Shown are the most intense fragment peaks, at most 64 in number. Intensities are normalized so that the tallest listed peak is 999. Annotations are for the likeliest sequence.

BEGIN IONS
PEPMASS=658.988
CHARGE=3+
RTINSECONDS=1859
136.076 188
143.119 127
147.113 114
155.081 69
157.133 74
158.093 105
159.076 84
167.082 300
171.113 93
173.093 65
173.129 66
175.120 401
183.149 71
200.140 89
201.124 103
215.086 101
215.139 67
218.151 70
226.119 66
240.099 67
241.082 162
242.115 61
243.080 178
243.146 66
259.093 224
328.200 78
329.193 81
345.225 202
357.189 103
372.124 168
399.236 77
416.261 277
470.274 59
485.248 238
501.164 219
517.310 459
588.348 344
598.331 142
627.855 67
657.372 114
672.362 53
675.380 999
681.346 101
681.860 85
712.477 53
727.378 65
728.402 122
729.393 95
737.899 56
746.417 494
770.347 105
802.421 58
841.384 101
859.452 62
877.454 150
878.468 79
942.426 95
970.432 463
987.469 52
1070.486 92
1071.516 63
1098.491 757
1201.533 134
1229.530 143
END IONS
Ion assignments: 675.380 = y7+, 1098.491 = b9+, 746.417 = y8+, 970.432 = b8+, 517.310 = y5+, 175.120 = y1+, 588.348 = y6+, 416.261 = y4+, 485.248 = internal RAEQ, 259.093 = internal EE, 501.164 = b4+, 345.225 = y3+, 243.080 = b2+, 372.124 = b3+, 241.082 = internal EE-H2O, 877.454 = y9+, 1229.530 = b10+, 1201.533 = a10+, 143.119 = internal GL-CO, 728.402 = y8-H2O+, 657.372 = y7-H2O+, 770.347 = b6+, 158.093 = y1-NH3+, 357.189 = internal RAE, 215.086 = a2+, 681.346 = y13++, 841.384 = b7+, 729.393 = y8-NH3+, 171.113 = internal GL, 159.076 = internal AS, 328.200 = y3-NH3+, 399.236 = y4-NH3+, 155.081 = internal AT-H2O, 173.093 = internal AT, 859.452 = y9-H2O+, 470.274 = internal EIRA, 802.421 = y15++, 737.899 = y14++
Rank 1: [Gln->pyro-Glu]-QMEEIRAEQMASATAGLR (confidence 99%)
Elemental formula: C80H135N25O29S2
Theoretical neutral mass: 1973.9299 Da
Share of listed intensity explained: 77%
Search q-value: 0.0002
Protein match: Peptidoglycan-associated protein (pal, A0A0K2GHI3)
Residues: 121-138
Precursor neutral mass: 1973.942 Da
Residues whose order the peaks leave open: Q1-M2, G16-L17

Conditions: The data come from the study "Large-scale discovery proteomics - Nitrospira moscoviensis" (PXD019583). Sample organism: Nitrospira moscoviensis. The sample: strain: M-1; genome: NZ_CP011801.1; material: cells; medium: NOB mineral salts medium with nitrite; setting: membrane bioreactor, steady state; extract: membrane protein fraction (DDM solubilised). Protease for the digest: trypsin. Note that the instrument was Q Exactive.